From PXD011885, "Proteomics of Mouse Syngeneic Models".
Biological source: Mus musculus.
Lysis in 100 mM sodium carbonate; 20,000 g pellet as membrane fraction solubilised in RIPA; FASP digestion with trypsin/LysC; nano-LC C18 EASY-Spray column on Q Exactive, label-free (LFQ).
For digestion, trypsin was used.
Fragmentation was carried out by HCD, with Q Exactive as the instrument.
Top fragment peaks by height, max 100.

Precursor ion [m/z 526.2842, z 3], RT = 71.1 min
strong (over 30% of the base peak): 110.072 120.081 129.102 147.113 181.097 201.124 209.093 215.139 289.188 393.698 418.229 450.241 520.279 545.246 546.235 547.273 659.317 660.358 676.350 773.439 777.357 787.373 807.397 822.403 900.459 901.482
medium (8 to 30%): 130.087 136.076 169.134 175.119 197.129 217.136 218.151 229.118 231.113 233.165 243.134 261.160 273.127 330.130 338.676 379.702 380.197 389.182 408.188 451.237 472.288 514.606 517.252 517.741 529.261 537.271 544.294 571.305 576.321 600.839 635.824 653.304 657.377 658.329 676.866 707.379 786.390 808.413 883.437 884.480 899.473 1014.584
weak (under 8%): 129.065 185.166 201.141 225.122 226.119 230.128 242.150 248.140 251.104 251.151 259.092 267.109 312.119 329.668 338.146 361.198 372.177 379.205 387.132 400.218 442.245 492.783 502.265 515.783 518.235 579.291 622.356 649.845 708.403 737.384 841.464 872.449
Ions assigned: 147.11 (y1 +K) | 218.15 (y2 +A) | 289.19 (y3 +A) | 418.23 (y4 +E) | 547.27 (y5 +E) | 660.36 (y6 +L) | 773.44 (y7 +L) | 1014.58 (y9 +LQ) | 576.32 (y10++ +H) | 226.12 (b2 +QP) | 676.35 (b6) | 338.68 (b6++) | 515.78 (b9++ +QLL) | 129.10 (y1-H2O) | 130.09 (y1-NH3) | 201.12 (y2-NH3) | 400.22 (y4-H2O) | 529.26 (y5-H2O) | 884.48 (y8-NH3) | 442.25 (y8-H2O++) | 209.09 (b2-NH3) | 408.19 (b4-H2O) | 545.25 (b5-H2O) | 546.24 (b5-NH3) | 273.13 (b5-H2O++) | 658.33 (b6-H2O) | 659.32 (b6-NH3) | 329.67 (b6-H2O++) | 786.39 (b7-H2O) | 787.37 (b7-NH3) | 393.70 (b7-H2O++) | 899.47 (b8-H2O) | 900.46 (b8-NH3) | 450.24 (b8-H2O++) | 571.31 (b10-H2O++) | 635.82 (b11-H2O++) | 520.28 (prec-H2O+++) | 215.14 (internal LE-CO) | 225.12 (internal LE-H2O) | 242.15 (internal LQ) | 243.13 (internal LE) | 251.15 (internal HL) | 259.09 (internal EE) | 267.11 (internal EH) | 312.12 (internal EEA-H2O) | 330.13 (internal EEA) | 338.15 (internal AEH) | 372.18 (internal LEE) | 110.07 (immonium H)
Possible peptides: {"QPAEHLQLLEEAAK": "99%"}
Mods: none | Chemical formula: C69H113N19O23 | Mass error: +3.2 ppm | Share of listed intensity explained: 65% | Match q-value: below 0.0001 | Protein: DNA replication licensing factor MCM5 (Mcm5, P49718) | Protein positions: 91-104 | Species: Mus musculus | Order taken from the database: Q1-P2, A3-E4